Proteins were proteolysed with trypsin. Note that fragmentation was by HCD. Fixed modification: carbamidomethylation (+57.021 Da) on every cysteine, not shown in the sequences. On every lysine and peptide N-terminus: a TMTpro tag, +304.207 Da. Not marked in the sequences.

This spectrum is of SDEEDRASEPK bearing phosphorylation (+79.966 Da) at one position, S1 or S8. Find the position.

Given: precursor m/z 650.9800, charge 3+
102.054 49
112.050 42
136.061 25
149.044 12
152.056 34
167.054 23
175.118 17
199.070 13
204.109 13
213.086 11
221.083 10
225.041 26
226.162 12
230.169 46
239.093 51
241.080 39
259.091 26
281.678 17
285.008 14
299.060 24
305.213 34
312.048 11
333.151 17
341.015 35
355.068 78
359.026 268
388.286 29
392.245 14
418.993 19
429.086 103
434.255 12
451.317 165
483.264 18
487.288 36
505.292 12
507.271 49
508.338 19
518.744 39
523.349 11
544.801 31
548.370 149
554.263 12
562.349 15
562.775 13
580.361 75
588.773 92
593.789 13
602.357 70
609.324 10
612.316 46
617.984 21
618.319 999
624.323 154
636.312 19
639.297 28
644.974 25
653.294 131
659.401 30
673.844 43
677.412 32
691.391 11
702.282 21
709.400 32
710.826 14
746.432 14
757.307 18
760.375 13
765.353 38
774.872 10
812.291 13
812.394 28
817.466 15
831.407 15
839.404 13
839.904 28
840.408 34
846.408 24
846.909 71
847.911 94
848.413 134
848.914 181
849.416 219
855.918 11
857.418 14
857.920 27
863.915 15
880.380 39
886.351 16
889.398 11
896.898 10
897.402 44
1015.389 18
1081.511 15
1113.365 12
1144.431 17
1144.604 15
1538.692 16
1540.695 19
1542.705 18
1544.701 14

The modification is placed on S8, which gives SDEEDRAS(+79.97)EPK. Looking at b2+ at 507.271, b6++ at 518.744 and b5+ at 880.380, the match is with S8, not with S1.

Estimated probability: 0.99
Marked peaks: 618.319 prec-H3PO4+++, 451.317 y1+, 548.370 y2+, 653.294 b9-H3PO4++, 588.773 b8-H3PO4++, 507.271 b2+, 102.054 imm. E, 673.844 y9-H3PO4++, 880.380 b5+, 241.080 int EE-H2O, 518.744 b6++, 765.353 b4+, 487.288 y6-H3PO4++, 305.213 whole tag, 677.412 y3+, 544.801 y7-H3PO4++, 659.401 y3-H2O+, 259.091 int EE, 644.974 prec-H2O+++, 702.282 b9++, 636.312 b3+, 817.466 y5-H3PO4+, 746.432 y4-H3PO4+, 392.245 b1+, 593.789 y7++, 226.162 y1++, 554.263 b7++, 609.324 y8-H3PO4++